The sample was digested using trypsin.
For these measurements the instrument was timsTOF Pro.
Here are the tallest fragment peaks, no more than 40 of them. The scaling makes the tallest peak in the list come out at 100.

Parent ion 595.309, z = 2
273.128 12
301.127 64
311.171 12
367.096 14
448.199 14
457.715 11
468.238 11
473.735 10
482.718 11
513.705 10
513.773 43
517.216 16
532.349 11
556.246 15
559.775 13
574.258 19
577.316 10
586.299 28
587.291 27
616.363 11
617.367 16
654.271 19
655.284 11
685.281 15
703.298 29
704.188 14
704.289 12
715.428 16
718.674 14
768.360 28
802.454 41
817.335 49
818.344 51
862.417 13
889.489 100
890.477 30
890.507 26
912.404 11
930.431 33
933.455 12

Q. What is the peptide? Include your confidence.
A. YHSSVENILK, 99%

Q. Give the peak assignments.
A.
* 273.128 = a2
* 301.127 = b2
* 513.773 = y9²⁺
* 556.246 = b5-H2O
* 574.258 = b5
* 586.299 = p-H2O²⁺
* 616.363 = y5
* 685.281 = b6-H2O
* 703.298 = b6
* 715.428 = y6
* 802.454 = y7
* 817.335 = b7
* 818.344 = b7 M+1
* 889.489 = y8
* 912.404 = b8-H2O
* 930.431 = b8